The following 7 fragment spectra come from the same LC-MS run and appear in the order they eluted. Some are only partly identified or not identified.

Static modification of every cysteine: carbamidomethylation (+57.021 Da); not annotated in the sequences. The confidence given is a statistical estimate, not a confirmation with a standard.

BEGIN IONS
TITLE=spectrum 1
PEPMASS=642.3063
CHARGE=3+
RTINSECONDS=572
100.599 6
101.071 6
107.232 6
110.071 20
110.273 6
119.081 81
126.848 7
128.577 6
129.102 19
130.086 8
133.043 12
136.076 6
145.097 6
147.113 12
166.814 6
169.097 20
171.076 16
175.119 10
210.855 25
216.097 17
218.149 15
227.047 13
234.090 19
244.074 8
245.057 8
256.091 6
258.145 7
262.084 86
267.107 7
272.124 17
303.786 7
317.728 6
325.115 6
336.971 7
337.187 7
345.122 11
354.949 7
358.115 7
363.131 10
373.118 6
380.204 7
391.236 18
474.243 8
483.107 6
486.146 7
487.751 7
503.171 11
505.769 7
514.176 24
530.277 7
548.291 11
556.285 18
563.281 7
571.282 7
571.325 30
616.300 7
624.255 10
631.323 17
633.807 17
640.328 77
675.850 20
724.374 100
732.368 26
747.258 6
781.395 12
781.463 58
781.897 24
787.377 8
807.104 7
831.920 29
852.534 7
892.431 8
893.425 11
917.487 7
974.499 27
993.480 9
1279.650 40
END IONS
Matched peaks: 147.11: y1 +K, 218.15: y2 +A, 732.37: y7, 917.49: y9 +GK, 974.50: y10 +G, 487.75: y10²⁺, 556.29: y11²⁺ +H, 1279.65: y13 +PA, 640.33: y13²⁺, 675.85: y14²⁺ +A, 724.37: y15²⁺ +P, 781.40: y16²⁺ +N, 831.92: y17²⁺ +T, 262.08: b2 +TC, 363.13: b3 +T, 129.10: y1-H2O, 130.09: y1-NH3, 631.32: y13-H2O²⁺, 244.07: b2-H2O, 345.12: b3-H2O, 234.09: a2, 169.10: internal PA, 216.10: internal TN, 258.15: internal SGL, 337.19: internal PAPA, 380.20: internal HGGK, 474.24: internal PAPAH, 548.29: internal PAHGGK, 110.07: immonium H, 133.04: immonium C(cam), 781.90: y16²⁺ iso1
Likeliest peptide: TCTNPAPAHGGKPCSGLAK isolated at M+1 98%
PTMs: only the fixed ones
Monoisotopic mass: 1922.9091 Da
Intensity explained: 56%
Cleavages seen: 11 of 18
Residues the ladder does not order: T1-C2, P7-A8, G11-K12, P13-L17

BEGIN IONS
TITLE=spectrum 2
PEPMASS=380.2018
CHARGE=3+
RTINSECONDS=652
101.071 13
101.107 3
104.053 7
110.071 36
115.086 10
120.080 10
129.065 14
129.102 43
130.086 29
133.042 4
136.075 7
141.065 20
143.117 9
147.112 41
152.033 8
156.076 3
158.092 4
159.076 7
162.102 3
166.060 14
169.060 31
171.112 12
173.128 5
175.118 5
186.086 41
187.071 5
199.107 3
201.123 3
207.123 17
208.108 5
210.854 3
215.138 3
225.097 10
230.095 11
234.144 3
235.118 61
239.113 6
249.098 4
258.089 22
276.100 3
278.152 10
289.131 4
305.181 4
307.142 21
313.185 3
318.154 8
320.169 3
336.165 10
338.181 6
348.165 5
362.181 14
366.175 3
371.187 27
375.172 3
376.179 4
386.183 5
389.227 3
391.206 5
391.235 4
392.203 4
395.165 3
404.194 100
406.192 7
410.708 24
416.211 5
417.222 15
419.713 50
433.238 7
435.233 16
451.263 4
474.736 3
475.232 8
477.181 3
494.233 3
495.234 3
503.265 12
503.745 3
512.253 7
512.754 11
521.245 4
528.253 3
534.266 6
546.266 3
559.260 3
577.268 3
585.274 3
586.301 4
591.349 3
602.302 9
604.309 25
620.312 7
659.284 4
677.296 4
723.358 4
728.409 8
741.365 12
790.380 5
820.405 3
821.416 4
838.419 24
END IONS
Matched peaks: 147.11: y1 +K, 307.14: y2 +C, 404.19: y3 +P, 503.27: y4 +V, 604.31: y5 +T, 741.37: y6 +H, 371.19: y6²⁺, 838.42: y7 +P, 419.71: y7²⁺, 512.25: y9²⁺ +GQ, 171.11: b2 +LG, 129.10: y1-H2O, 130.09: y1-NH3, 289.13: y2-H2O, 386.18: y3-H2O, 586.30: y5-H2O, 723.36: y6-H2O, 362.18: y6-H2O²⁺, 820.41: y7-H2O, 410.71: y7-H2O²⁺, 474.74: y8-H2O²⁺, 475.23: y8-NH3²⁺, 503.75: y9-NH3²⁺, 143.12: a2, 158.09: internal GQ-CO, 173.13: internal TV-CO, 186.09: internal GQ, 201.12: internal TV, 207.12: internal PH-CO, 230.10: internal PC-CO, 235.12: internal PH, 239.11: internal HT, 258.09: internal PC, 318.15: internal PHT-H2O, 320.17: internal HTV-H2O, 336.17: internal PHT, 338.18: internal HTV, 435.23: internal PHTV, 101.07: immonium Q, 101.11: immonium K, 110.07: immonium H, 133.04: immonium C(cam), 512.75: y9²⁺ iso1
Likeliest peptide: LGQPHTVPCK isolated at M+2 99%
PTMs: only the fixed ones
Monoisotopic mass: 1135.5808 Da
Intensity explained: 69%
Cleavages seen: 9 of 9
Residues the ladder does not order: none

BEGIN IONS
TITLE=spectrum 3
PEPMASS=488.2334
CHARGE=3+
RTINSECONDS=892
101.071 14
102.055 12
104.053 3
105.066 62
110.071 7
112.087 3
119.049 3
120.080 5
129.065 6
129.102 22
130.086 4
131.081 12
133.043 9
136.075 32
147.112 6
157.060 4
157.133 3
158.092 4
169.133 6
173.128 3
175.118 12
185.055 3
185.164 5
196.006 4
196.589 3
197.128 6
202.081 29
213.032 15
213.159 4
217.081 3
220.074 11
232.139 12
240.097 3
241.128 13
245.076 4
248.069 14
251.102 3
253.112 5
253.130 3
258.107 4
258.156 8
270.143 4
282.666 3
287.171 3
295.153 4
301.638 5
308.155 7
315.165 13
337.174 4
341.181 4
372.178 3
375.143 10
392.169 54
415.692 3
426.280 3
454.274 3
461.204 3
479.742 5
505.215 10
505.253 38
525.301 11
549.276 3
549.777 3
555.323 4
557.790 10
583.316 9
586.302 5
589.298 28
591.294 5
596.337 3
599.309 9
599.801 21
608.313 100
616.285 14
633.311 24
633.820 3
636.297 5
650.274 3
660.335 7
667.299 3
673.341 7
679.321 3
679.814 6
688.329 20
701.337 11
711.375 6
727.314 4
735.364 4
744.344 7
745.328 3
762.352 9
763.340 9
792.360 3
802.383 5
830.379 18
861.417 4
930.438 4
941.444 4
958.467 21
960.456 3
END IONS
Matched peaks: 147.11: y1 +K, 633.31: y5, 762.35: y6 +E, 861.42: y7 +V, 301.64: b5²⁺, 701.34: b6 +V, 830.38: b7 +E, 415.69: b7²⁺, 129.10: y1-H2O, 130.09: y1-NH3, 616.29: y5-NH3, 308.16: y5-H2O²⁺, 744.34: y6-H2O, 745.33: y6-NH3, 650.27: b11-NH3²⁺, 101.07: a1, 673.34: a6, 802.38: a7, 102.06: immonium E, 104.05: immonium M, 112.09: immonium R-NH3
Likeliest peptide: QMARN(deam)VEIEDEK 20%; or Q(deam)MARNVEIEDEK 5%; or something unlisted 75%
The peaks do not settle the modification site.

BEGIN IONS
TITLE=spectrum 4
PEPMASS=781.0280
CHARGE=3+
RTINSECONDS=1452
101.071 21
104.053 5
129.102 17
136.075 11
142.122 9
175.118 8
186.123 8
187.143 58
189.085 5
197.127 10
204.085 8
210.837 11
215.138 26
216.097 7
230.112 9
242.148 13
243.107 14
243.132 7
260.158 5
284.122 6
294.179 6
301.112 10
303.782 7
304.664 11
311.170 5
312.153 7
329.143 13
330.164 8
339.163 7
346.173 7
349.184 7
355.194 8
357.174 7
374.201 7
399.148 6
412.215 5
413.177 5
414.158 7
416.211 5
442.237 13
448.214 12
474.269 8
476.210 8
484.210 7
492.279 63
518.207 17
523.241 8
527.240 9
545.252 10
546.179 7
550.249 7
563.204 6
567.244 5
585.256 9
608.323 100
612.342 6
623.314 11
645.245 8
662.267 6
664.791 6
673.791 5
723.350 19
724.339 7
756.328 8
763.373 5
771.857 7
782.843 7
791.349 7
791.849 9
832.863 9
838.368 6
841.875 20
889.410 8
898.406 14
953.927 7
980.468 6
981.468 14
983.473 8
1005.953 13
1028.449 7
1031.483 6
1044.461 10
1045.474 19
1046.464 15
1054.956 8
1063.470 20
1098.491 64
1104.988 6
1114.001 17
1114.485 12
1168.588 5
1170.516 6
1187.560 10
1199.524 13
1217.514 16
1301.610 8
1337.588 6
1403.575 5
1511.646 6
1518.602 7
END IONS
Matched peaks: 175.12: y1 +R, 608.32: y5, 304.66: y5²⁺, 723.35: y6 +D, 838.37: y7 +D, 1098.49: y9 +PY, 1199.52: y10 +T, 791.35: y14²⁺, 841.88: y15²⁺ +T, 898.41: y16²⁺ +L, 1005.95: y18²⁺ +SQ, 1063.47: y19²⁺ +D, 1114.00: y20²⁺ +T, 215.14: b2 +IT, 330.16: b3 +D, 545.25: b5 +SQ, 782.84: y14-NH3²⁺, 832.86: y15-H2O²⁺, 889.41: y16-H2O²⁺, 953.93: y17-NH3²⁺, 1054.96: y19-NH3²⁺, 1104.99: y20-H2O²⁺, 197.13: b2-H2O, 312.15: b3-H2O, 527.24: b5-H2O, 187.14: a2, 216.10: internal SQ, 242.15: internal QL, 413.18: internal SSHT, 101.07: immonium Q, 136.08: immonium Y, 791.85: y14²⁺ iso1
Likeliest peptide: ITDSQLTASSHTPYDDPHQAR isolated at M+1 99%
PTMs: none
Monoisotopic mass: 2339.0778 Da
Intensity explained: 47%
Cleavages seen: 12 of 20
Residues the ladder does not order: S4-Q5, A8-H11, P13-Y14, P17-A20

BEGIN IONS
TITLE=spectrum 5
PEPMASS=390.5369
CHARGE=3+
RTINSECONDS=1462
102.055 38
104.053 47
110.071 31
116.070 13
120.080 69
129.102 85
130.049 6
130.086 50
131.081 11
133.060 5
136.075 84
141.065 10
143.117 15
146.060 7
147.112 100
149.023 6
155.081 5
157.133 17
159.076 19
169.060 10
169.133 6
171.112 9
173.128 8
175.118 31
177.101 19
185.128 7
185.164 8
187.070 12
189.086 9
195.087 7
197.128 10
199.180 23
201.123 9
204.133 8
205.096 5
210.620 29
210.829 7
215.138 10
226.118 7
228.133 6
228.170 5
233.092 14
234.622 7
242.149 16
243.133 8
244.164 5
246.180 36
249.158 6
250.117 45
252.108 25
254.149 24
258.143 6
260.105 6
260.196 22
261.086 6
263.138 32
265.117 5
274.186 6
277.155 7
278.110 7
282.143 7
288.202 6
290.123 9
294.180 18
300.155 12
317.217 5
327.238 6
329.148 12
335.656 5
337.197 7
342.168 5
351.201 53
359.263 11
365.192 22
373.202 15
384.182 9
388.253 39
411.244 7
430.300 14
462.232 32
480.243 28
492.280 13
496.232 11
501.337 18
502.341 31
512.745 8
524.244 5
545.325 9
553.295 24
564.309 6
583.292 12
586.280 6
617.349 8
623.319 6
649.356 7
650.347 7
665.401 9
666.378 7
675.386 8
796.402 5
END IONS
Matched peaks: 147.11: y1 +K, 246.18: y2 +V, 359.26: y3 +I, 430.30: y4 +A, 545.33: y5 +D, 252.11: b3 +GGH, 365.19: b4 +L, 496.23: b5 +M, 129.10: y1-H2O, 130.09: y1-NH3, 228.17: y2-H2O, 337.20: a4, 300.16: internal DAI, 102.06: immonium E, 104.05: immonium M, 110.07: immonium H
Likeliest peptide: GGHLMEDAIVK 99%
PTMs: none
Monoisotopic mass: 1168.5910 Da
Intensity explained: 30%
Cleavages seen: 8 of 10
Residues the ladder does not order: G1-H3

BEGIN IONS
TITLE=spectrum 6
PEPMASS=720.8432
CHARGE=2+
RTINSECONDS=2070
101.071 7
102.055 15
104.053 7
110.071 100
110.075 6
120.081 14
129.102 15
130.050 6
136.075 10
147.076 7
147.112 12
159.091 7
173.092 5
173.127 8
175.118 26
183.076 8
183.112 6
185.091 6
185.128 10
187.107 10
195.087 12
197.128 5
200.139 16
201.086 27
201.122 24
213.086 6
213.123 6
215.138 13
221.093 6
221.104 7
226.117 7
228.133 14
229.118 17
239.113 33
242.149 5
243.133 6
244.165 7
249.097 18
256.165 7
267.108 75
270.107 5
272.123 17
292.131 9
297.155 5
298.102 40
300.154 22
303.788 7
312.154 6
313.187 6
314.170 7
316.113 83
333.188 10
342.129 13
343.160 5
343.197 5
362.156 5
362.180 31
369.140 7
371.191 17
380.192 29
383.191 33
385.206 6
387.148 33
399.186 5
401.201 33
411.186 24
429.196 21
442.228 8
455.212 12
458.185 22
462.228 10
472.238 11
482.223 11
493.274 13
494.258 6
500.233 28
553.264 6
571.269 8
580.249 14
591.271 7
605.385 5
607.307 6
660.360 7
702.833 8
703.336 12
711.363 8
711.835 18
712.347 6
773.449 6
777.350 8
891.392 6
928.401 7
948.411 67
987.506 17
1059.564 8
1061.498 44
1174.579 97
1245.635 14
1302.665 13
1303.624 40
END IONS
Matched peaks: 175.12: y1 +R, 333.19: y3 +SA, 462.23: y4 +E, 591.27: y5 +E, 777.35: y6 +W, 891.39: y7 +N, 948.41: y8 +G, 1061.50: y9 +L, 1174.58: y10 +L, 1303.62: y11 +E, 267.11: b2 +HE, 380.19: b3 +L, 493.27: b4 +L, 249.10: b2-H2O, 362.18: b3-H2O, 239.11: a2, 711.84: precursor-H2O²⁺, 102.06: immonium E, 110.07: immonium H, 159.09: immonium W
Likeliest peptide: HELLGNWEESAR 99%
PTMs: none
Monoisotopic mass: 1439.6793 Da
Intensity explained: 40%
Cleavages seen: 10 of 11
Residues the ladder does not order: S10-A11

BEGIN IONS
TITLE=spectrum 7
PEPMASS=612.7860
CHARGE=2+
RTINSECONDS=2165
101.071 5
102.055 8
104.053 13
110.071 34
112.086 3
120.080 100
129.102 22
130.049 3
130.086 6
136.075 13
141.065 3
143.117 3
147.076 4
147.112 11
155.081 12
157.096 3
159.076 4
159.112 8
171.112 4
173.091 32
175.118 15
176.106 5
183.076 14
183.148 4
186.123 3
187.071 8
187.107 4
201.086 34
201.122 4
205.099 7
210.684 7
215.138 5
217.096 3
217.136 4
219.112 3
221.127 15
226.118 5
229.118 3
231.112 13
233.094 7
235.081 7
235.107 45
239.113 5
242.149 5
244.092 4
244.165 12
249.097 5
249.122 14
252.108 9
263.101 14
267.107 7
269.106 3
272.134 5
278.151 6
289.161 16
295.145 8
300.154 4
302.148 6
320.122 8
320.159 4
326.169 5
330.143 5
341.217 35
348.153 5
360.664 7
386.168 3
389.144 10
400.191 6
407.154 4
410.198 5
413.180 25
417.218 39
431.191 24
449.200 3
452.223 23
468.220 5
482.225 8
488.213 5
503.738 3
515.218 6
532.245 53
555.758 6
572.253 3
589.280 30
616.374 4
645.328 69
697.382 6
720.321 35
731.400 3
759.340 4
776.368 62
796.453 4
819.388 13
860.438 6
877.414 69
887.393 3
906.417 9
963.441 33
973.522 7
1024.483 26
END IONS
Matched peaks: 175.12: y1 +R, 289.16: y2 +N, 417.22: y3 +Q, 532.25: y4 +D, 645.33: y5 +I, 776.37: y6 +M, 877.41: y7 +T, 1024.48: y8 +F, 201.09: b2 +EA, 348.15: b3 +F, 449.20: b4 +T, 272.13: y2-NH3, 400.19: y3-NH3, 515.22: y4-NH3, 759.34: y6-NH3, 503.74: y8-H2O²⁺, 183.08: b2-H2O, 330.14: b3-H2O, 431.19: b4-H2O, 102.06: a1, 173.09: a2, 320.16: a3, 201.12: internal ID-CO, 205.10: internal TM-CO, 219.11: internal AF, 221.13: internal FT-CO, 229.12: internal ID, 231.11: internal FT-H2O, 233.09: internal TM, 244.09: internal DQ, 249.12: internal FT, 488.21: internal MIDQ, 101.07: immonium Q, 104.05: immonium M, 112.09: immonium R-NH3, 120.08: immonium F
Likeliest peptide: EAFTMIDQNR 75%; or something unlisted 25%

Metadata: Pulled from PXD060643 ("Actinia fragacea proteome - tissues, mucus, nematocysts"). The sample material stems from Actinia fragacea. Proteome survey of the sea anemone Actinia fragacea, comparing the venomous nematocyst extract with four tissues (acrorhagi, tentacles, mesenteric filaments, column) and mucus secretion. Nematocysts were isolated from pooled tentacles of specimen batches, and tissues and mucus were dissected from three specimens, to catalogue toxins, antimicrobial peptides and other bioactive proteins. Sample conditions: extract: SDT buffer protein extract, trypsin digest. The protease used was trypsin. Mass spectrometer Q Exactive HF, fragmentation HCD.